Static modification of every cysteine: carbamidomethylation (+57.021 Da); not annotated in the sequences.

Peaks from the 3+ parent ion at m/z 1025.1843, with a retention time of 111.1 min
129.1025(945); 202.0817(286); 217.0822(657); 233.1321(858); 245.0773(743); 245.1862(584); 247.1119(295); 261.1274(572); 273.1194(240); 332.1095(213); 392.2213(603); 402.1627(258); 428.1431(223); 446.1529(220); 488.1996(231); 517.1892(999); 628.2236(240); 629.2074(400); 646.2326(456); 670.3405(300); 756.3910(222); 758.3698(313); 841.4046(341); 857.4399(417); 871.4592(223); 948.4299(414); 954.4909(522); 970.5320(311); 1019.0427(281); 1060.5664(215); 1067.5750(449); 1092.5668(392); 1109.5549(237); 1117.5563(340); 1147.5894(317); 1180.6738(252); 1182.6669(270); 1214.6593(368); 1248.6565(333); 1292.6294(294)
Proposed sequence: DESNAEPLSEDKGNLLLTGDKDQLVM[Oxidation]LL, fairly confident
Elemental formula: C130H217N33O50S
Theoretical neutral mass: 3072.5173 Da
Explained intensity: 56%
Bonds covered: 8 of 27
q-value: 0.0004
Neutral mass: 3072.531 Da
Stretches of unproven order: D1-E2, P7-L17, T18-V25
Peak identities:
129.1025(945) [?]; 202.0817(286) [internal SN]; 217.0822(657) [a(2)]; 233.1321(858) [internal M[Oxidation]L-CO]; 245.0773(743) [b(2)]; 245.1862(584) [y(2)]; 247.1119(295) [internal VM[Oxidation]]; 261.1274(572) [internal M[Oxidation]L]; 273.1194(240) [internal SNA]; 332.1095(213) [b(3)]; 392.2213(603) [y(3)]; 402.1627(258) [internal ESNA]; 428.1431(223) [b(4)-H2O]; 446.1529(220) [b(4)]; 488.1996(231) [?]; 517.1892(999) [b(5)]; 628.2236(240) [b(6)-H2O]; 629.2074(400) [b(6)-NH3]; 646.2326(456) [b(6)]; 670.3405(300) [internal PLSEDK]; 756.3910(222) [?]; 758.3698(313) [?]; 841.4046(341) [?]; 857.4399(417) [?]; 871.4592(223) [?]; 948.4299(414) [?]; 954.4909(522) [?]; 970.5320(311) [?]; 1019.0427(281) [?]; 1060.5664(215) [?]; 1067.5750(449) [?]; 1092.5668(392) [?]; 1109.5549(237) [?]; 1117.5563(340) [?]; 1147.5894(317) [?]; 1180.6738(252) [?]; 1182.6669(270) [?]; 1214.6593(368) [y(22)(2+)]; 1248.6565(333) [y(11)]; 1292.6294(294) [?]

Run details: The proteins were cleaved with Asp-N. For these measurements the instrument was Orbitrap Exploris 480 and fragmentation was done by HCD.